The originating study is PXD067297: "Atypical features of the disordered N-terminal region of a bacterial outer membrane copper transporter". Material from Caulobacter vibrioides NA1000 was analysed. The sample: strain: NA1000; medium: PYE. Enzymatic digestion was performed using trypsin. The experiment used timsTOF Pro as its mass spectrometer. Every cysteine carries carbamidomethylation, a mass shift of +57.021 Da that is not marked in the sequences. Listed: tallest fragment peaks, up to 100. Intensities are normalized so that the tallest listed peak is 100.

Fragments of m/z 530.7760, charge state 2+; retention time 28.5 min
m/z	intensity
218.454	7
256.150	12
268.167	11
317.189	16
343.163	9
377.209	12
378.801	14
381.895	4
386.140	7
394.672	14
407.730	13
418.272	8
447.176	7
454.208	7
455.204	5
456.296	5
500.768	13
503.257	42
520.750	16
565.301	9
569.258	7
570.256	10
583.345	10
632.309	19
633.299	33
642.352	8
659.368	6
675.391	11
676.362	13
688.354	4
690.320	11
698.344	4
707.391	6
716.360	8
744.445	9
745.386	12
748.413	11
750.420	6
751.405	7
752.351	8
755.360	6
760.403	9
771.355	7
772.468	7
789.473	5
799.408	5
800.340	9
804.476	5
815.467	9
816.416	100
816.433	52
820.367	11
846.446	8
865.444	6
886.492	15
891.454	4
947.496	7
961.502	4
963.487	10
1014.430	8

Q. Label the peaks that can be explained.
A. 317.189 y3 +AAR, 503.257 y5 +AD, 632.309 y6 +E, 745.386 y7 +L, 816.416 y8 +A, 799.408 y8-NH3

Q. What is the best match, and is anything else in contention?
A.
* MIALEADAAR [almost certain, 99%]

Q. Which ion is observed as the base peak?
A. m/z 816.416 represents y8, namely the last 8 residues (ALEADAAR), charge 1+.

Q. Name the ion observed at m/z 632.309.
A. Peak m/z 632.309 -> y6: the last 6 residues (EADAAR), charge 1+.

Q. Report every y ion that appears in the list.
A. y3, y5, y6, y7 and y8.